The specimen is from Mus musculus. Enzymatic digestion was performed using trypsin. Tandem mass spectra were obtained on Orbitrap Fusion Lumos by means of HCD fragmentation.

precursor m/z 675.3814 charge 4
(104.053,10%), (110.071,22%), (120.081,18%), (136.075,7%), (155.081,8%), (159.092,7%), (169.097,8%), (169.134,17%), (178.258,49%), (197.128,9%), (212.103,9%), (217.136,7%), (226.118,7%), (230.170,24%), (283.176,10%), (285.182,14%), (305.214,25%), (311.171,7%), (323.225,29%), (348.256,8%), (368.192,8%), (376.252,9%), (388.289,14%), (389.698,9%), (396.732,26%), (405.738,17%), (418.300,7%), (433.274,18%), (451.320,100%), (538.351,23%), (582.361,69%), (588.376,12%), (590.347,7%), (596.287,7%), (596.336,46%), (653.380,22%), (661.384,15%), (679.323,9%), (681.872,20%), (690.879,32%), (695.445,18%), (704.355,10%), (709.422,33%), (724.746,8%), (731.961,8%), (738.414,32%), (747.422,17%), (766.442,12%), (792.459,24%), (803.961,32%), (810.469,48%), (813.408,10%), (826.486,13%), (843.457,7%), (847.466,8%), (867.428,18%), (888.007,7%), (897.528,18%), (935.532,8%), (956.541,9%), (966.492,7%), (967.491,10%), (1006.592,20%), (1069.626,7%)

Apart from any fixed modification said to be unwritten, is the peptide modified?
Yes. Modification list: a TMTpro tag on the N-terminus and a TMTpro tag on K21.

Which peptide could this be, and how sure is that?
[TMTpro]-AGYITPVPGGVGPMTVAMLMK[TMTpro]
Confidence in the match: secure, 99%
Other contenders: none close

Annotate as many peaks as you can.
104.05: imm(M); 136.08: imm(Y); 212.10: internal PGG; 305.21: cleaved tag; 311.17: internal VPGG; 348.26: a1; 368.19: internal PGGVG; 376.25: b1; 433.27: b2; 451.32: y1; 582.36: y2; 596.34: b3; 695.45: y3; 709.42: b4; 792.46: b5-H2O; 810.47: b5; 826.49: y4; 897.53: y5; 1006.59: b7

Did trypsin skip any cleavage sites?
Missed cleavages: none.

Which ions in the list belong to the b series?
b1, b2, b3, b4, b5 and b7.

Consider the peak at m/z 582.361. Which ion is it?
The signal at m/z 582.361 corresponds to y2, namely the last 2 residues (MK), charge 1+.